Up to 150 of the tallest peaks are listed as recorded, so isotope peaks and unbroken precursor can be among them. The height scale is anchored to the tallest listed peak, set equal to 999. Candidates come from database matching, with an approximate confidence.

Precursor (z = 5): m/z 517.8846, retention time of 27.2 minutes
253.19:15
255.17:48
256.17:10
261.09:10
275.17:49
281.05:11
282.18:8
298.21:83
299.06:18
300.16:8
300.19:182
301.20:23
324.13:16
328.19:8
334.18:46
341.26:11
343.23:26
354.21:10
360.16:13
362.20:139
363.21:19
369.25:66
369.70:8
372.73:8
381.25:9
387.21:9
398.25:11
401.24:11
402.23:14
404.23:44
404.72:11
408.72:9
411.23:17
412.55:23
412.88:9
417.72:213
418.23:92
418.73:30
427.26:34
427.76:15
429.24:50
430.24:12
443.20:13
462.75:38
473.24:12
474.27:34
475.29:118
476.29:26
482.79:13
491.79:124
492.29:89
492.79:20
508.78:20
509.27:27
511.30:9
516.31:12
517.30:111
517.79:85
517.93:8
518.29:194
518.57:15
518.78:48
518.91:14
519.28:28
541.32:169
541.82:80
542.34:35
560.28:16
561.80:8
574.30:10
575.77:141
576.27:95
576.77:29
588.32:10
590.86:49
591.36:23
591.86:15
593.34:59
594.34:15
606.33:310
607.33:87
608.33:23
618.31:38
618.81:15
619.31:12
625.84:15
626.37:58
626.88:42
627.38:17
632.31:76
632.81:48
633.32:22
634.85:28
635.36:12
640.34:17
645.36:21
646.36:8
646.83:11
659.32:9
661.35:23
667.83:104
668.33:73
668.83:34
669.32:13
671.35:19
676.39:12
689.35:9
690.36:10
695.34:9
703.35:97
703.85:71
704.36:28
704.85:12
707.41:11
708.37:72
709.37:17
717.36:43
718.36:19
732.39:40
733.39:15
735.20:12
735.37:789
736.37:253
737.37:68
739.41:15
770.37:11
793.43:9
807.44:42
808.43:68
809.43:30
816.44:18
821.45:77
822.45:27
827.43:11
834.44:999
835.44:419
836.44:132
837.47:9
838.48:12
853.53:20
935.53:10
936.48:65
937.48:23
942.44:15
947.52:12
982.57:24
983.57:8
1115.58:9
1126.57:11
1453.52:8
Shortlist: {"AHDYALVHQDIAAVVEASRPVPVK": "90%"}
Modified residues: none
Molecular formula: C116H185N33O34
Error: +4.0 ppm
Share of listed intensity explained: 21%
Bond coverage: 9 of 23
Protein's organism: Myxococcus xanthus
Neutral mass: 2584.387 Da
Fragment matches:
| m/z | ion |
|---|---|
| 541.32 | y10(2+) |
| 575.77 | b10(2+) |
| 491.79 | y9(2+) |
| 667.83 | b12(2+) |
| 703.35 | b13(2+) |
| 576.27 | b10(2+)+i |
| 492.29 | y9(2+)+i |
| 541.82 | y10(2+)+i |
| 632.31 | b11(2+) |
| 668.33 | b12(2+)+i |
| 703.85 | b13(2+)+i |
| 626.37 | y12(2+) |
| 590.86 | y11(2+) |
| 632.81 | b11(2+)+i |
| 626.88 | y12(2+)+i |
| 427.26 | y8(2+) |
| 668.83 | b12(2+)+2i |
| 576.77 | b10(2+)+2i |
| 704.36 | b13(2+)+2i |
| 343.23 | y3 |
| 982.57 | y9 |
| 591.36 | y11(2+)+i |
| 633.32 | b11(2+)+2i |
| 492.79 | y9(2+)+2i |
| 853.53 | y8 |
| 627.38 | y12(2+)+2i |
| 324.13 | b3 |
| 427.76 | y8(2+)+i |
| 591.86 | y11(2+)+2i |
| 704.85 | b13(2+)+3i |
| 659.32 | b12-NH3(2+) |
| 983.57 | y9+i |
Likely also present: SLVEMLSAGK/2 at m/z 517.78, with y3 275.17, b3 300.19, y4 362.20, b4 429.24, y5 475.29, b5 560.28, y6 606.33, y7 735.37, y8 834.44, y9 947.52

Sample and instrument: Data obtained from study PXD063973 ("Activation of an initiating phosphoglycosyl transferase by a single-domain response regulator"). The analysed material came from Myxococcus xanthus DK 1622. Recorded for this sample: strain: DK1622 background; material: cells. Cleavage enzyme: trypsin. MS instrument: Orbitrap Exploris 480 | fragmentation: HCD.